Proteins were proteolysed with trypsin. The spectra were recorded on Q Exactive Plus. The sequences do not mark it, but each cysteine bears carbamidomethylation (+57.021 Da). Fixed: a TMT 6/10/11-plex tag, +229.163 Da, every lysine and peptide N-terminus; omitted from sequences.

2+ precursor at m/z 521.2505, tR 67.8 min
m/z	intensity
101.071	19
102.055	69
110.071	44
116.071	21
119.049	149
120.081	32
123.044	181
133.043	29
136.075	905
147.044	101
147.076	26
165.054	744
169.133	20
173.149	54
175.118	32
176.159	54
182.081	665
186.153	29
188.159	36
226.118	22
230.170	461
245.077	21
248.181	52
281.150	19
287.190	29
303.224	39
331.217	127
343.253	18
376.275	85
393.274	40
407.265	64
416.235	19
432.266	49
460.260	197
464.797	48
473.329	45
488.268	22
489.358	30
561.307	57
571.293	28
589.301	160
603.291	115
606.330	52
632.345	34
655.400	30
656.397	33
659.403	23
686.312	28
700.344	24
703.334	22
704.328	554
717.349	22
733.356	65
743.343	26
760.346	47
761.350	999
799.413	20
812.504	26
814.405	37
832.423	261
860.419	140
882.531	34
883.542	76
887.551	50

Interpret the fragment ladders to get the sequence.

For precursor m/z 521.2505 and charge 2+: neutral mass 1040.486 Da.

We read the b series from the N-terminus, starting from a proton (1.007):
b1 331.217: +330.210 = T with the terminal +229.16
b2 460.260: +129.043 = E
b3 589.301: +129.041 = E
b4 704.328: +115.027 = D
b5 761.350: +57.022 = G
b6 860.419: +99.069 = V
From the end of the b ladder to the whole peptide (MH+, less water): 163.06 = Y

So the match is TEEDGVY, and its mass works out to 1040.487 Da.

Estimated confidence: firm, 99%
Identified fragments: immonium E = 102.055 | immonium Y = 136.075 | y1 = 182.081 | tag ion = 230.170 | internal-ED = 245.077 | y2 = 281.150 | a1 = 303.224 | b1 = 331.217 | a2 = 432.266 | b2 = 460.260 | a3 = 561.307 | b3-H2O = 571.293 | b3 = 589.301 | b4-H2O = 686.312 | b4 = 704.328 | a5 = 733.356 | b5-H2O = 743.343 | b5 = 761.350 | a6 = 832.423 | b6 = 860.419